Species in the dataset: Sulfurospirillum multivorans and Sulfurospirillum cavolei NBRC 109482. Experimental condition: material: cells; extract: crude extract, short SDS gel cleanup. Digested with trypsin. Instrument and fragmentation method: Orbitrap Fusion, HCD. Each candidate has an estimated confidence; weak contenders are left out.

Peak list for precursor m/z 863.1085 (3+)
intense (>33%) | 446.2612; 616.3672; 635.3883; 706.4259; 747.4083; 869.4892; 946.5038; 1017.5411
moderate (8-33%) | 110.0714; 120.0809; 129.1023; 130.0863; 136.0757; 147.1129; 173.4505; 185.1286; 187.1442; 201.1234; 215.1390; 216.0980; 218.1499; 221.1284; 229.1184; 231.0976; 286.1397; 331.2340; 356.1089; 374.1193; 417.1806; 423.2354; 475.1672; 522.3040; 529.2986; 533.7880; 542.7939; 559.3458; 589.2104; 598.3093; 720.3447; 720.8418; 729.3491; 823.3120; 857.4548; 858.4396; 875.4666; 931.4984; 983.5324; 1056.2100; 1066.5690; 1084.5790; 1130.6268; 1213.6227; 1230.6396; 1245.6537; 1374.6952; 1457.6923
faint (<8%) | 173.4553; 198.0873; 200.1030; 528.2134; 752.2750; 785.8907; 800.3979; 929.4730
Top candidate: TLAHVIAYNTEEDLAAQMGIDIAK
Chance of being right: 0.99
Elemental formula: C113H183N29O38S
Calculated monoisotopic mass: 2586.3000 Da
Share of listed intensity explained: 89%
Backbone bonds with an ion: 21 of 23
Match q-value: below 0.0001
Protein match: UDP-N-acetylmuramoylalanine--D-glutamate ligase (SMUL_2531, A0AA86AN25)
Observed mass: 2586.304 Da
Annotated peaks: 147.1129 = y1 | 218.1499 = y2 | 331.2340 = y3 | 446.2612 = y4 | 559.3458 = y5 | 616.3672 = y6 | 747.4083 = y7 | 875.4666 = y8 | 946.5038 = y9 | 1017.5411 = y10 | 1130.6268 = y11 | 1245.6537 = y12 | 1374.6952 = y13 | 215.1390 = b2 | 423.2354 = b4 | 522.3040 = b5 | 635.3883 = b6 | 706.4259 = b7 | 869.4892 = b8 | 983.5324 = b9 | 1084.5790 = b10 | 542.7939 = b10++ | 1213.6227 = b11 | 1457.6923 = b13 | 729.3491 = b13++ | 785.8907 = b14++ | 129.1023 = y1-H2O | 130.0863 = y1-NH3 | 201.1234 = y2-NH3 | 857.4548 = y8-H2O | 858.4396 = y8-NH3 | 929.4730 = y9-NH3 | 1066.5690 = b10-H2O | 533.7880 = b10-H2O++ | 598.3093 = b11-H2O++ | 720.3447 = b13-H2O++ | 720.8418 = b13-NH3++ | 187.1442 = a2 | 185.1286 = internal LA | 198.0873 = internal NT-H2O | 200.1030 = internal AQ | 216.0980 = internal NT | 229.1184 = internal DL | 231.0976 = internal TE | 286.1397 = internal GID | 356.1089 = internal EED-H2O | 374.1193 = internal EED | 417.1806 = internal MGID | 475.1672 = internal TEED | 110.0714 = imm H | 136.0757 = imm Y